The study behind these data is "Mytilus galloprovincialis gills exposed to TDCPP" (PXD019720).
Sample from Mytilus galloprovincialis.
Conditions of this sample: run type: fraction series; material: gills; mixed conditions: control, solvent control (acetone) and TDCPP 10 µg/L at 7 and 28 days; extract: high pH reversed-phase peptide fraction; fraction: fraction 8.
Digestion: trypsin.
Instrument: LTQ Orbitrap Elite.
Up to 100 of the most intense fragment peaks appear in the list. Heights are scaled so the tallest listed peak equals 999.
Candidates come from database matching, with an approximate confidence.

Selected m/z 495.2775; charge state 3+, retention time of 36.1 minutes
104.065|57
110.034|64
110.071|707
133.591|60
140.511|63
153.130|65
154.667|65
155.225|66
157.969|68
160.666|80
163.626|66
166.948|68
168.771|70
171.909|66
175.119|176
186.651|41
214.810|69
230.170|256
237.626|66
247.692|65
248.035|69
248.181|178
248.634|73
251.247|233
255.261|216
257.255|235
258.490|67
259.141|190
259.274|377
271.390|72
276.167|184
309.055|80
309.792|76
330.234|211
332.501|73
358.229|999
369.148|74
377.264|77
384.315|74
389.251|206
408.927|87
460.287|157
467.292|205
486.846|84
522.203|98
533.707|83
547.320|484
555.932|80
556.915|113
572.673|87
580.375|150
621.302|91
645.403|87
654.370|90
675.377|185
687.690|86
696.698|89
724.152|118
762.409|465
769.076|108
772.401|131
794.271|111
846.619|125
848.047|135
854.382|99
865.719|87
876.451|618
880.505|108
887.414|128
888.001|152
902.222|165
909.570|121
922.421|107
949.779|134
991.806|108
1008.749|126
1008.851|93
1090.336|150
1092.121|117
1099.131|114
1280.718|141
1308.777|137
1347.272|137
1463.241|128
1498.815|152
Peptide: [TMT6plex]-QHLNSQSALTR
Estimated confidence: very strong
PTMs: a TMT 6/10/11-plex tag on the N-terminus
Calculated monoisotopic mass: 1482.8106 Da
Share of listed intensity explained: 41%
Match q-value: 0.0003
Measured neutral mass: 1482.811 Da
Order not shown by the fragments: H2-L3
Peak identities:
ion	m/z
immonium H	110.071
y1	175.119
intact tag	230.170
y2-NH3	259.141
y2	276.167
a1	330.234
b1	358.229
y3	389.251
y4	460.287
a2	467.292
y5	547.320
a3	580.375
y6	675.377
y7	762.409
y8	876.451